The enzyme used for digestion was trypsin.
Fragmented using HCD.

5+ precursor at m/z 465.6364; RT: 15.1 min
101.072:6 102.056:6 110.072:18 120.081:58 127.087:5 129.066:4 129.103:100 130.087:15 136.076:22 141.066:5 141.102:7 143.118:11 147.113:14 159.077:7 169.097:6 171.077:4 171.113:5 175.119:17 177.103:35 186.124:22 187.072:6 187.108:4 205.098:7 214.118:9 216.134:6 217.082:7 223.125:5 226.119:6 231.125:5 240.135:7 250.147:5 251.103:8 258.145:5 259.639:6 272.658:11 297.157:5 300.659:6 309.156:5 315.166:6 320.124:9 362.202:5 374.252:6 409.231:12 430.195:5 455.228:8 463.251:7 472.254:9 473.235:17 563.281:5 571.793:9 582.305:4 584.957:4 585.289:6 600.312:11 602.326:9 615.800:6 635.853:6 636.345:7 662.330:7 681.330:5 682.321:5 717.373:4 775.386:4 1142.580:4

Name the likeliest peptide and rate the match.
ADKSAVGFDYKGEVEKHTSQK (almost certain)

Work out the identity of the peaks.
129.103 (y1-H2O), 120.081 (immonium F), 136.076 (immonium Y), 110.072 (immonium H), 473.235 (b5), 130.087 (y1-NH3), 147.113 (y1), 600.312 (y5), 320.124 (internal GFD), 571.793 (y10++), 455.228 (b5-H2O), 463.251 (y4), 159.077 (a2), 300.659 (y5++), 187.072 (b2), 101.072 (immonium Q), 315.166 (b3), 585.289 (y15+++ M+1), 102.056 (immonium E), 223.125 (y4-H2O++), 258.145 (y2-NH3), 563.281 (y10-NH3++), 297.157 (b3-H2O), 362.202 (y3), 1142.580 (y10), 717.373 (y12++), 584.957 (y15+++), 775.386 (precursor+++), 582.305 (y5-H2O)

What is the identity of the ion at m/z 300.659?
The m/z 300.659 peak is y5++, meaning the last 5 residues (HTSQK), charge 2+.

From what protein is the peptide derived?
Hematopoietic lineage cell-specific protein (HCLS1, P14317), residues 131 to 151.